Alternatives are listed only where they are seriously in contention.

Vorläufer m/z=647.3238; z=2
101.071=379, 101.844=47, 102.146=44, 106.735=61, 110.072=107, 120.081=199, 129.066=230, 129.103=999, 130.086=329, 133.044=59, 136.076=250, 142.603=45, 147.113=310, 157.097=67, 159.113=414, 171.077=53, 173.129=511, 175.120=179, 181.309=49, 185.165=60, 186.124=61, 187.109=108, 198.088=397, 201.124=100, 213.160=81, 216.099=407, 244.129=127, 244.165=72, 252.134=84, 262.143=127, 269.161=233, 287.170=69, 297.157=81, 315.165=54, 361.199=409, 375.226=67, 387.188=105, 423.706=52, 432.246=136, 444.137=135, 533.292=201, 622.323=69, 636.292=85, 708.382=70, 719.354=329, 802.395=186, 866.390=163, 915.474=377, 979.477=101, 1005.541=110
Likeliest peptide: GASVLM(+15.99)GETGLDK [99%]
PTMs: oxidation on M6
Formula: C53H92N14O21S
Error: +3.7 ppm
Share of listed intensity explained: 58%
Backbone bonds with an ion: 10 of 12
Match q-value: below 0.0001
Protein match: C4-dicarboxylate anaerobic carrier (HMPREF9195_01153, A0AA87NS42)
Residues: 339-351
Ions assigned: 101.071: a2, 129.066: b2, 129.103: y1-H2O, 130.086: y1-NH3, 147.113: y1, 198.088: b3-H2O, 216.099: b3, 244.129: y2-H2O, 262.143: y2, 287.170: a4, 297.157: b4-H2O, 315.165: b4, 375.226: y3, 387.188: internal TGLD, 432.246: y4, 533.292: y5, 719.354: y7, 802.395: y8-CH4SO, 866.390: y8, 915.474: y9-CH4SO, 979.477: y9

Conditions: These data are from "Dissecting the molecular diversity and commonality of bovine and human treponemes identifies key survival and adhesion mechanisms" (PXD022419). Conditions of this sample: material: cell pellet. The digestion used trypsin. MS instrument: Q Exactive.